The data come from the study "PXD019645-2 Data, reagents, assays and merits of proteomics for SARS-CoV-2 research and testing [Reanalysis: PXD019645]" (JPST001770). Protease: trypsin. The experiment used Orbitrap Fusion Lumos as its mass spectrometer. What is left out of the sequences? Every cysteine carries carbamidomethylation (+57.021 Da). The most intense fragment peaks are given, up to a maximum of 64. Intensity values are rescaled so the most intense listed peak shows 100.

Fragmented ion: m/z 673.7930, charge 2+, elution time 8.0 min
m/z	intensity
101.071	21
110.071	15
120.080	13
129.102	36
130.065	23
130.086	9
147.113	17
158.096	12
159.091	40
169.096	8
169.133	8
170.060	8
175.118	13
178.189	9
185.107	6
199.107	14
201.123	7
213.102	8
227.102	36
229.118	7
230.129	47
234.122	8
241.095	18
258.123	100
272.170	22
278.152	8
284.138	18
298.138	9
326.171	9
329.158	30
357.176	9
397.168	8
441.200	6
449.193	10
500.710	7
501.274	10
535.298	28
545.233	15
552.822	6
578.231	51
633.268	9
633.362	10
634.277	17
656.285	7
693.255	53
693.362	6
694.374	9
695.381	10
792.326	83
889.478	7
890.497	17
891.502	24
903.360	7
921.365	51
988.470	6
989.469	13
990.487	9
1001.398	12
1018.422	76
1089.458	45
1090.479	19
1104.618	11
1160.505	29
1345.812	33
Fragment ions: immonium W 159.091, internal-AP 169.096, y1 175.118, internal-PE-CO 199.107, internal-EV-CO 201.123, internal-PE 227.102, internal-EV 229.118, a2 230.129, b2 258.123, internal-APE 298.138, internal-PEV 326.171, b3 329.158, y3 449.193, y8-H2O++ 500.710, y9++ 545.233, y4 578.231, y5 693.255, y6 792.326, y7-H2O 903.360, y7 921.365, y8-NH3 1001.398, y8 1018.422, y9 1089.458, y10 1160.505
Possible peptides: {"WAAPEVDECNR": "very strong"}
PTMs: only the fixed ones; Chemical formula: C56H83N17O20S; Precursor error: -0.5 ppm; Matched intensity: 59%; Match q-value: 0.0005; Observed mass: 1345.571 Da; Order not fixed by the main ion series: C9-N10